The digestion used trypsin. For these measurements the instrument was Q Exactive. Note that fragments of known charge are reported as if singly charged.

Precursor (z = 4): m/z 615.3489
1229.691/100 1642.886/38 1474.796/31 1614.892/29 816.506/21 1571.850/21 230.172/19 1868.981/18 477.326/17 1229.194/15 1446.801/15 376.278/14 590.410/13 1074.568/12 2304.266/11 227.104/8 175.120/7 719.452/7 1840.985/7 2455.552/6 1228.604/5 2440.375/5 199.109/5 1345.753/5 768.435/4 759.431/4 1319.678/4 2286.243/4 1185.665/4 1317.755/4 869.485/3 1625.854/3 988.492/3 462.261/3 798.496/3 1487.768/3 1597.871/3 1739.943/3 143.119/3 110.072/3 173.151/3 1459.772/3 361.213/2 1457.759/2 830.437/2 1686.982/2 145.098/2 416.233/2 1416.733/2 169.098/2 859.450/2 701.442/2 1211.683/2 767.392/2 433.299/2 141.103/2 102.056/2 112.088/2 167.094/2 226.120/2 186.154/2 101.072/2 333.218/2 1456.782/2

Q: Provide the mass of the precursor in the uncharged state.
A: Computed: 2457.366 Da. Method: (m/z − 1.00728) × 4.

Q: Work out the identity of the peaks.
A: 376.278 (y1+), 477.326 (y2+), 590.410 (y3+), 719.452 (y4+), 816.506 (y5+), 859.450 (b5+), 988.492 (b6+), 1345.753 (b7+), 1474.796 (b8+), 1571.850 (b9+), 1642.886 (b10+), 1739.943 (b11+), 1868.981 (b12+), 701.442 (y4-H2O+), 798.496 (y5-H2O+), 1456.782 (b8-H2O+), 1457.759 (b8-NH3+), 1625.854 (b10-NH3+), 1317.755 (a7+), 1446.801 (a8+), 1614.892 (a10+), 1840.985 (a12+), 1229.691 (precursor++), 102.056 (imm(E)), 112.088 (imm(R-NH3)), 230.172 (whole tag)

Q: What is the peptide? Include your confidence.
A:
1) [TMT6plex]-RTENEEK[TMT6plex]EPAPELTK[TMT6plex] (0.99)